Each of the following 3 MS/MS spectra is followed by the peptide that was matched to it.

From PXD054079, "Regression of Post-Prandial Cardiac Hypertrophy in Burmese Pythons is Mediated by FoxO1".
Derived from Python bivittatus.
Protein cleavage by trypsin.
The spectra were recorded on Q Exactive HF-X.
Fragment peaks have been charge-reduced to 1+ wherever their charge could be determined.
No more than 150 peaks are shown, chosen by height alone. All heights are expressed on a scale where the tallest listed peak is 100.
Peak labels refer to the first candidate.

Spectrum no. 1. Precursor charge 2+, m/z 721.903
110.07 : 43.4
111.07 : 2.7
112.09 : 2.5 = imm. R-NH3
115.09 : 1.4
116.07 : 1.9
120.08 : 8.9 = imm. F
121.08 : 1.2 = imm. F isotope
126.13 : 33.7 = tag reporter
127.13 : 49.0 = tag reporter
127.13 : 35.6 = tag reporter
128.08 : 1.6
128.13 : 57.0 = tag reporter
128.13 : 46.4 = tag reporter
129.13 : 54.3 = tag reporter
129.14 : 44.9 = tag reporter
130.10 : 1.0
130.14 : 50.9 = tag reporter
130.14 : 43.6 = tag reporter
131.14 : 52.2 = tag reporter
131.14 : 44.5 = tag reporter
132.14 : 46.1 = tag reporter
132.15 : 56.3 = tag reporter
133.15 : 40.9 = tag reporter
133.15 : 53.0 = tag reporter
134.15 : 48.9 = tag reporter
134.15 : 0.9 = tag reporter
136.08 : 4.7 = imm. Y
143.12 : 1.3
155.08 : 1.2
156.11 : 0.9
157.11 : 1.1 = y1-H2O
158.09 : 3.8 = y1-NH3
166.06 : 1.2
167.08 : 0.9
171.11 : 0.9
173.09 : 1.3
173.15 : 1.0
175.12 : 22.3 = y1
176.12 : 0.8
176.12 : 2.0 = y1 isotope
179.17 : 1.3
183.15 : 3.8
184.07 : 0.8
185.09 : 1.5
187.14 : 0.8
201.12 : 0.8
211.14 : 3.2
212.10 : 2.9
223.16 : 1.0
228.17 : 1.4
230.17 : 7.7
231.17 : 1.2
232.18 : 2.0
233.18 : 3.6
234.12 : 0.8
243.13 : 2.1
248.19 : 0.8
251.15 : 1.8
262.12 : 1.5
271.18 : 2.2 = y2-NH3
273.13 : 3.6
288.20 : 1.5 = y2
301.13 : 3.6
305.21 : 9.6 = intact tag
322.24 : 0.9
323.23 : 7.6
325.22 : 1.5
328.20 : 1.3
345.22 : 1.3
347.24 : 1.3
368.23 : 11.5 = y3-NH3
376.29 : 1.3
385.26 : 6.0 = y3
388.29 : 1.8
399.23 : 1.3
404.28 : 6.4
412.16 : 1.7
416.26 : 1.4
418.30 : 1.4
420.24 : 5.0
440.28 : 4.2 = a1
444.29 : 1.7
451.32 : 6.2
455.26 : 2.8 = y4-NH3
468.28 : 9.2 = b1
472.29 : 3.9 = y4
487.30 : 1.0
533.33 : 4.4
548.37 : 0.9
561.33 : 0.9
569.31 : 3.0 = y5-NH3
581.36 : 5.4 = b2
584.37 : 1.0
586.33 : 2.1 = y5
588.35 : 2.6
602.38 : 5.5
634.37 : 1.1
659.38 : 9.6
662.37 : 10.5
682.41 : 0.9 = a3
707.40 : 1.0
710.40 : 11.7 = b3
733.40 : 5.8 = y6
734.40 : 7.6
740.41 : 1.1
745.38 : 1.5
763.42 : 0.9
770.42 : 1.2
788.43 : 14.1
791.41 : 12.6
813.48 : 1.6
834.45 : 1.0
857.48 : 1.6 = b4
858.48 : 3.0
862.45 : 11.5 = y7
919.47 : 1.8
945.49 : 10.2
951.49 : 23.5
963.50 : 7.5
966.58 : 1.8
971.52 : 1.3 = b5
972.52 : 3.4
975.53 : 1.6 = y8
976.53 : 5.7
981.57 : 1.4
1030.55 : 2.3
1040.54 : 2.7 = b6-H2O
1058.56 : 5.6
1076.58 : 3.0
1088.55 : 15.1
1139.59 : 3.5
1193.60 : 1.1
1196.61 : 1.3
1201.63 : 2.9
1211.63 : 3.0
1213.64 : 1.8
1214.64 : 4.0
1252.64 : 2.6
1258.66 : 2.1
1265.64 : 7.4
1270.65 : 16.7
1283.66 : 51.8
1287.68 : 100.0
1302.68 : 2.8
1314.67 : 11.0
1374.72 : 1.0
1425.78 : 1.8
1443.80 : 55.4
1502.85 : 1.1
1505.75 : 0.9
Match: [TMTpro]-YLEFNSPLR, very strong
Backbone bonds with an ion: 8 of 8; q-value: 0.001; Protein: Glutathione hydrolase 5 proenzyme isoform X1 (GGT5, A0A9F5J2L0); Protein positions: 145-153; Taxon: Python bivittatus

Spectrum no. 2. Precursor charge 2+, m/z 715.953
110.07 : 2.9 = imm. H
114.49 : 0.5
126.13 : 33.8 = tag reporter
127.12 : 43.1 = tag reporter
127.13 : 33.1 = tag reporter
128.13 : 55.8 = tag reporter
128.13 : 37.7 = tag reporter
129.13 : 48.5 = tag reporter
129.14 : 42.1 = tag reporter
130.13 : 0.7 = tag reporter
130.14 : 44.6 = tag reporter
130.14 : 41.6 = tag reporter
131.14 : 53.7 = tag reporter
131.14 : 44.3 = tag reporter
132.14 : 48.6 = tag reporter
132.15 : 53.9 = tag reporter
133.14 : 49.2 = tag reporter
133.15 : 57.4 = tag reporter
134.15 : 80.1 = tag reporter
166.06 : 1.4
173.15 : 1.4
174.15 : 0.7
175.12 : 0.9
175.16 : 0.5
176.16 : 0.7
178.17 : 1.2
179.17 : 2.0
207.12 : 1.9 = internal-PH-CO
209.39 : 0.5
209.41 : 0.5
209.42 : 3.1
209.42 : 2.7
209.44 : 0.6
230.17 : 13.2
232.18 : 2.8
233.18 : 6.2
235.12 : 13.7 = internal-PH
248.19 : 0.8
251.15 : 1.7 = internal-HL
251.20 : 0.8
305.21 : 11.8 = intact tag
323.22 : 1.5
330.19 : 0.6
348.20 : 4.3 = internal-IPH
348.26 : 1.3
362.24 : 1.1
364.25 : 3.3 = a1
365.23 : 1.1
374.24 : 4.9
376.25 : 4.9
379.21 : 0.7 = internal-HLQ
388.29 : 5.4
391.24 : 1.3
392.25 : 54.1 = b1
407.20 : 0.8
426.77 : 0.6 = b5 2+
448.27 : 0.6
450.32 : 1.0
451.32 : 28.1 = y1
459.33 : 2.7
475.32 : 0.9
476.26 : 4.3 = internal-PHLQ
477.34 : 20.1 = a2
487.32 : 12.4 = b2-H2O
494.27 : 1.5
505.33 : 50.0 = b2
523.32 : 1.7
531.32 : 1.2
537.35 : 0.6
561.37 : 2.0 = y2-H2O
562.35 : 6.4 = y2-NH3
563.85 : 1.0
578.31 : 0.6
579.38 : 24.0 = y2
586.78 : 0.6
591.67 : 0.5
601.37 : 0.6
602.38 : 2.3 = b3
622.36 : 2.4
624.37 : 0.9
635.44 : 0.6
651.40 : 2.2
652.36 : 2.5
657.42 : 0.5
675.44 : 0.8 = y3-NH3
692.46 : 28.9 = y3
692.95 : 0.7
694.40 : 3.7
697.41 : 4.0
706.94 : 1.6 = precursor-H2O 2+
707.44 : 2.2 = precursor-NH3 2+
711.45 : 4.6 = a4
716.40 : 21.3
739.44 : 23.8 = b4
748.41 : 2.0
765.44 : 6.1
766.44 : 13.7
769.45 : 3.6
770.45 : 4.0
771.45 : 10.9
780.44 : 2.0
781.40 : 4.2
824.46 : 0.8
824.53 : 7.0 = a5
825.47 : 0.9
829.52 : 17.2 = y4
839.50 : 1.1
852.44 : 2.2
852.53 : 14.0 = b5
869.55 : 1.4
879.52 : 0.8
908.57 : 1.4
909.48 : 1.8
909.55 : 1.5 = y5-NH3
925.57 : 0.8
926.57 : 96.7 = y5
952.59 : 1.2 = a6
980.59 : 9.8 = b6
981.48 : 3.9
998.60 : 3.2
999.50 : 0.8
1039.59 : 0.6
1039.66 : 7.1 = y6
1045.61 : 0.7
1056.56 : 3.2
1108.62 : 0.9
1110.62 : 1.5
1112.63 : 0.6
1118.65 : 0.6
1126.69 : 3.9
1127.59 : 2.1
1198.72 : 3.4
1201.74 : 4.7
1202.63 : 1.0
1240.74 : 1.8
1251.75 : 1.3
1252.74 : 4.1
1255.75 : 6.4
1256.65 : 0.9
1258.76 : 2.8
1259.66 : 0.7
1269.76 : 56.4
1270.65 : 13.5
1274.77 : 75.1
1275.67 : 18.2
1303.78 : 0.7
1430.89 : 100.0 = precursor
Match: [TMTpro]-SIPHLQK[TMTpro], very strong
Backbone bonds with an ion: 6 of 6; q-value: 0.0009; Protein: Annexin (ANXA2, A0A9F2WG30); Protein positions: 222-228; Taxon: Python bivittatus

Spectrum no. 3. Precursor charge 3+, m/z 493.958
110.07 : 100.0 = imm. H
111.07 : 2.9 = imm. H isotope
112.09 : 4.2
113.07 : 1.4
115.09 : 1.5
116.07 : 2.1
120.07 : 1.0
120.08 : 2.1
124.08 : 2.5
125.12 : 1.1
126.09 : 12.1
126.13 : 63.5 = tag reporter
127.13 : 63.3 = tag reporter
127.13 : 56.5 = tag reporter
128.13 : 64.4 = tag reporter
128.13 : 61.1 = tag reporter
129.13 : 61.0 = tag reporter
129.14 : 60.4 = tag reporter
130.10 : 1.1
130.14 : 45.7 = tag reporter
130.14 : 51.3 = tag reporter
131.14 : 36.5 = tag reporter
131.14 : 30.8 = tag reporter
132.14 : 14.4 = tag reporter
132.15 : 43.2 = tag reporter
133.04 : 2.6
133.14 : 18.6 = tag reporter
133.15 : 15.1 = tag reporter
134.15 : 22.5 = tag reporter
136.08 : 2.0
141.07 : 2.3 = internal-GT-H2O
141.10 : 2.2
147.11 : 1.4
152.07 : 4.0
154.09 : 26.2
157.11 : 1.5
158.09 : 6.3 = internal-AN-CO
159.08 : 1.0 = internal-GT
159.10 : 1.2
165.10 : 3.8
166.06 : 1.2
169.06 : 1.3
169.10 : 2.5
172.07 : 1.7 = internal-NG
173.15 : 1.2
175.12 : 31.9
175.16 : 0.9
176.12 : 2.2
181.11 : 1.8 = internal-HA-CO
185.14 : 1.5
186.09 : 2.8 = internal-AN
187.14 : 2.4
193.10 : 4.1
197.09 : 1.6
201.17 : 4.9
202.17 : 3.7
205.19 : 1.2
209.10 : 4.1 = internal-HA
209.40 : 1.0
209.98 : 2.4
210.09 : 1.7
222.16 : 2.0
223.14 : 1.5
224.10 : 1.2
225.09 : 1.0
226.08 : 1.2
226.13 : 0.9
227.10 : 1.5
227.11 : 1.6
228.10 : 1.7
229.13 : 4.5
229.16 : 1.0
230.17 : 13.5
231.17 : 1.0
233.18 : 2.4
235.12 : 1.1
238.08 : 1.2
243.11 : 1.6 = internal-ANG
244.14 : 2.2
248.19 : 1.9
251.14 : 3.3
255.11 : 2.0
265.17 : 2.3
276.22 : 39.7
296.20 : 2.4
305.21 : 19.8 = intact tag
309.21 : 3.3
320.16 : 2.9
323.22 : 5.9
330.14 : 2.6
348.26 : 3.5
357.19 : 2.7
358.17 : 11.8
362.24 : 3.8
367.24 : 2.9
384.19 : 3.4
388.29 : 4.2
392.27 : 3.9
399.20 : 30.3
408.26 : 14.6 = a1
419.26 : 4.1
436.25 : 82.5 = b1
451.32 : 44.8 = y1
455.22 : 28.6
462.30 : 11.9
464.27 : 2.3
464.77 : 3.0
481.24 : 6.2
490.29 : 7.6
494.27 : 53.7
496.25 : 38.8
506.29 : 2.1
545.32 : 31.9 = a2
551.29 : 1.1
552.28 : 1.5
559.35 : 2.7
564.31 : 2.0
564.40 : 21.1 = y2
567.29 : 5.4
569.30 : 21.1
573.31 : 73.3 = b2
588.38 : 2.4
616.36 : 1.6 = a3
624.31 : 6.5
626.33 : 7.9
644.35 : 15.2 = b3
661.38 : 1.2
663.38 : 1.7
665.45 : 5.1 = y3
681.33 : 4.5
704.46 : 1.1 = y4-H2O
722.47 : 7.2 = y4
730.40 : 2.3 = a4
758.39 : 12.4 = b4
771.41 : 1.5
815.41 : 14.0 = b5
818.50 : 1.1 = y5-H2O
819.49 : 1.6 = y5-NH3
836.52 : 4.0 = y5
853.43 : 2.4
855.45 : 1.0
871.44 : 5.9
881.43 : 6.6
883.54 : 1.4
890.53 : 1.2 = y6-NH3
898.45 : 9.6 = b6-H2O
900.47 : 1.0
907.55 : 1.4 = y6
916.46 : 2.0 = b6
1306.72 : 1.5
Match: [TMTpro]-MHANGTLK[TMTpro], very strong
Backbone bonds with an ion: 7 of 7; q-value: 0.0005; Protein: Adenosylhomocysteinase (AHCY, A0A9F2WEB1); Protein positions: 168-175; Taxon: Python bivittatus